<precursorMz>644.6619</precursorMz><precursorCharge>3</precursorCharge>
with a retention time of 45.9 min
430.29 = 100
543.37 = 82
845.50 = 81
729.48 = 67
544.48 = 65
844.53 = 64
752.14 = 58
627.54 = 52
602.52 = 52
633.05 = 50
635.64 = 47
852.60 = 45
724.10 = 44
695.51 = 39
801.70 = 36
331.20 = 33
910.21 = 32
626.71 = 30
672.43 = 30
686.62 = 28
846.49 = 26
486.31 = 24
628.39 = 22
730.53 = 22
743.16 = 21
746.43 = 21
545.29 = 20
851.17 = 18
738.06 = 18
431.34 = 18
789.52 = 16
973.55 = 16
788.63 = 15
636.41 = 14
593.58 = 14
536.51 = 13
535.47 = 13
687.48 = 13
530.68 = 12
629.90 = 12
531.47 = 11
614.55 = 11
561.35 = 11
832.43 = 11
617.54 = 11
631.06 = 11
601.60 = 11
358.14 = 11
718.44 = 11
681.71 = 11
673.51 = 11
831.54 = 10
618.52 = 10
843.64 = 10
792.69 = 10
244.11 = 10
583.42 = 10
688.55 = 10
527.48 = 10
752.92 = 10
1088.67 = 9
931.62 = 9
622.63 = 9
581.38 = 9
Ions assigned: 331.20 -> y3; 430.29 -> y4; 543.37 -> y5; 672.43 -> y6; 729.48 -> y7; 844.53 -> y8; 973.55 -> y9; 724.10 -> y13^2; 788.63 -> y14^2; 852.60 -> y15^2; 910.21 -> y16^2; 486.31 -> b4; 583.42 -> b5; 746.43 -> b6; 845.50 -> b7; 1088.67 -> b9; 602.52 -> b10^2; 695.51 -> b12^2; 752.14 -> b13^2; 801.70 -> b14^2; 851.17 -> b15^2; 718.44 -> a6; 431.34 -> y4 13C; 673.51 -> y6 13C; 730.53 -> y7 13C; 846.49 -> b7 13C
Proposed peptide: IDKEPYVNEDGEIVVGR
ID confidence: confident
Formula: C84H134N22O30 | Calculated mass: 1930.9636 Da | Precursor mass error: +0.1 ppm | Backbone bonds with an ion: 15 of 16

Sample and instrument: The digest was prepared with trypsin. Peptides were fragmented with CID and the spectra were recorded on LTQ Orbitrap Velos. Expect fragment mass errors of up to 0.5 m/z.